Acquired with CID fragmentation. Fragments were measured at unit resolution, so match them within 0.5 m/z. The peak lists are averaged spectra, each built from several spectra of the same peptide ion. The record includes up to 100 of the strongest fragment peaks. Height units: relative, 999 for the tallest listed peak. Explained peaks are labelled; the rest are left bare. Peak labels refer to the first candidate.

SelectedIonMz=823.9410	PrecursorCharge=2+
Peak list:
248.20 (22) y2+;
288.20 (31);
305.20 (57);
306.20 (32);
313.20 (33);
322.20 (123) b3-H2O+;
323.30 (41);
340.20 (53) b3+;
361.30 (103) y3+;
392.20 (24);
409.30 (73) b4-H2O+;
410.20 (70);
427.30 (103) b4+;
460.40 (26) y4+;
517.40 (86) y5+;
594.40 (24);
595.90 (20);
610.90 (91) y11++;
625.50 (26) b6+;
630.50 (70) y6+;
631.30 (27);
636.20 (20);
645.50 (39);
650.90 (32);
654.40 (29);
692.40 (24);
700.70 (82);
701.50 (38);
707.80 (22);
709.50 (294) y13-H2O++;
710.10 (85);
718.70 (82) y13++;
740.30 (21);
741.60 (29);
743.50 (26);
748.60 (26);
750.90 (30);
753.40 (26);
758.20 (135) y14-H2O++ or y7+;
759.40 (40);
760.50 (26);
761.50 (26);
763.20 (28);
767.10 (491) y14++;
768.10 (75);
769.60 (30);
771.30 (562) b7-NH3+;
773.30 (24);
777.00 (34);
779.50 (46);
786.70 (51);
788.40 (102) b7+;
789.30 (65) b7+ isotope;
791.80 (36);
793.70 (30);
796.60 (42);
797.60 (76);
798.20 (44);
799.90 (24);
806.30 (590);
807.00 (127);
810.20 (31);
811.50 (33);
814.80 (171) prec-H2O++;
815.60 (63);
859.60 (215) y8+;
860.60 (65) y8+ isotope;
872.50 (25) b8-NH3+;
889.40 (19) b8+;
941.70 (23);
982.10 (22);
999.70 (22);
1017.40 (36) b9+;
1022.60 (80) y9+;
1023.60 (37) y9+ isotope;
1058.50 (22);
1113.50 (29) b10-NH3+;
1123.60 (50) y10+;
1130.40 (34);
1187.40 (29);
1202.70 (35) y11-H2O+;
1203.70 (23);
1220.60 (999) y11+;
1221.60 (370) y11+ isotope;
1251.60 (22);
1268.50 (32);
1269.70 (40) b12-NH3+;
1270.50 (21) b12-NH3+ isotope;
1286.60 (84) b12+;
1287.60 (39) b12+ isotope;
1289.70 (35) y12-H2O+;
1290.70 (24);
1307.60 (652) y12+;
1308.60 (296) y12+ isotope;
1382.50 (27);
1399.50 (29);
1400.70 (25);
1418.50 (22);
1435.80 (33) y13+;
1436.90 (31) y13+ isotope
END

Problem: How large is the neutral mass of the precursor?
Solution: 1645.867 Da, from (m/z − 1.00728) × 2.

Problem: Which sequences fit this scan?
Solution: NPQSPTYTQLGVLTK, probability 0.99

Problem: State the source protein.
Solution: Ribosome biogenesis protein nsa2 (nsa2, Q9UU79), residues 202 to 216.

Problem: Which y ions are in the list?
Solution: y2, y3, y4, y5, y6, y8, y9, y10, y11, y12, y13 and y14.